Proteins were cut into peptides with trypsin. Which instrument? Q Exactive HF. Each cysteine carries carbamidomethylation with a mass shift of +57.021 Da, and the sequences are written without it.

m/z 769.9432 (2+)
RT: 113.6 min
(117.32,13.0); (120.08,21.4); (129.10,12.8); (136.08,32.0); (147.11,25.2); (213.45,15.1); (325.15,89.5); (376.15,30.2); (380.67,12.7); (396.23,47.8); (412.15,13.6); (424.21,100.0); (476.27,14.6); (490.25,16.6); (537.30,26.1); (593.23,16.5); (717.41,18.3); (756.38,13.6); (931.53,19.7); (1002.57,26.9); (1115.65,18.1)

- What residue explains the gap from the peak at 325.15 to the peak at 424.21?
  Observed difference: 99.06. Matching residue: valine (V). Residue mass: 99.07.

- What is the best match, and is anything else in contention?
  1. (-17.03)-QNVVLATIAGLSELK	99%

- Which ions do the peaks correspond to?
  424.21 (b4+), 325.15 (b3+), 1002.57 (y10+), 537.30 (b5+), 147.11 (y1+), 931.53 (y9+), 717.41 (y7+), 1115.65 (y11+), 476.27 (y4+)

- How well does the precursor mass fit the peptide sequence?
  With a calculated m/z of 769.9431, the error comes to +0.2 ppm.

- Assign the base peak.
  What appears at m/z 424.21 is b4+, namely the first 4 residues (QNVV), charge 1+.

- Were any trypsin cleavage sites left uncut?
  The peptide contains none.

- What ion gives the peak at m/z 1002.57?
  m/z 1002.57 is identified as y10+, representing the last 10 residues (ATIAGLSELK), charge 1+.